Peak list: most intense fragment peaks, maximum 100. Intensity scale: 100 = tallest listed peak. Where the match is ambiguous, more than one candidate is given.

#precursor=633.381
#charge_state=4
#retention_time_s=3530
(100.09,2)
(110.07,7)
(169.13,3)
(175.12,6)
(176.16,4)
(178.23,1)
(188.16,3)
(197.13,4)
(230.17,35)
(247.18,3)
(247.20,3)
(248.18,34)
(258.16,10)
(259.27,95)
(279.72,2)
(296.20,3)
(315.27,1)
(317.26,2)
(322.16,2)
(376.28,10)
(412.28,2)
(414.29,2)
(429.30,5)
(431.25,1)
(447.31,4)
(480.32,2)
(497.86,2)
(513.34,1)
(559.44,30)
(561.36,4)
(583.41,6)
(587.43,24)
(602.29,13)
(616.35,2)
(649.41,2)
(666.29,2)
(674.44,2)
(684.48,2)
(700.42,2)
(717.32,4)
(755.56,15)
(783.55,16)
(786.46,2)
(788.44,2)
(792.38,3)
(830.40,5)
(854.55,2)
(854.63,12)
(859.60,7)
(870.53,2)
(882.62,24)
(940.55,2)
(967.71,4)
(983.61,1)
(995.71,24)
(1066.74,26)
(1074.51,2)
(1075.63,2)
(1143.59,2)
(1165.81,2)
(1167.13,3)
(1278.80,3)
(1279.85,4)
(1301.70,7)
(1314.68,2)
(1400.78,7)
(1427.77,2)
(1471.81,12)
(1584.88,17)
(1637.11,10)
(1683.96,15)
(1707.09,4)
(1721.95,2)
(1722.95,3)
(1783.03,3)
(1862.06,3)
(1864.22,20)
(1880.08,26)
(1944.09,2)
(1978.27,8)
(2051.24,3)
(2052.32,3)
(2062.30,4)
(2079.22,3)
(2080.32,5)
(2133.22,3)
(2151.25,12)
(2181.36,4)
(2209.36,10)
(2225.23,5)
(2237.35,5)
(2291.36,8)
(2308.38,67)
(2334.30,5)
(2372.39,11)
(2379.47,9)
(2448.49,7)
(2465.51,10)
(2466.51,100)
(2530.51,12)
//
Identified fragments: 175.12 y1 | 322.16 y2 | 666.29 y5 | 616.35 y14^3+ | 1944.09 y15 | 587.43 b1 | 684.48 b2 | 783.55 b3 | 882.62 b4 | 995.71 b5 | 1066.74 b6 | 1165.81 b7 | 583.41 b7^2+ | 1279.85 b8 | 1637.11 b9 | 2080.32 b13 | 2209.36 b14 | 258.16 y2-CH4SO | 602.29 y5-CH4SO | 717.32 y6-CH4SO | 830.40 y7-CH4SO | 1301.70 y9-CH4SO | 1400.78 y10-CH4SO | 1471.81 y11-CH4SO | 1683.96 y13-CH4SO | 1783.03 y14-CH4SO | 1880.08 y15-CH4SO | 2062.30 b13-H2O | 559.44 a1 | 755.56 a3 | 854.63 a4 | 967.71 a5 | 2052.32 a13 | 2181.36 a14 | 2530.51 precursor | 296.20 internal PVV | 480.32 internal PVVLA | 700.42 internal NK(+229.16)LD | 230.17 tag ion
Rank 1: (+229.16)-K(+229.16)PVVLAVNK(+229.16)LDNTEM(+15.99)R
Estimated confidence: 99%
Intensity explained: 42%
Backbone bonds with an ion: 13 of 15
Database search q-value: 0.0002
Protein match: GTPase Der (der, P50743)
Taxon: Bacillus subtilis
Precursor neutral mass: 2529.495 Da
Order not fixed by the main ion series: L10-D11, N12-T13

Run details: Source organism: Bacillus subtilis PY79. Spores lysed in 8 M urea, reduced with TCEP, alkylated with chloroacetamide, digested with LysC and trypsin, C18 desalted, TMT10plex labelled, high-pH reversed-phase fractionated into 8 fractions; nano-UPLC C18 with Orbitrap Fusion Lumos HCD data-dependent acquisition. Sample conditions: strain: PY79; material: mature spores; extract: high pH reversed-phase peptide fraction; fraction: 8. Protein cleavage by trypsin.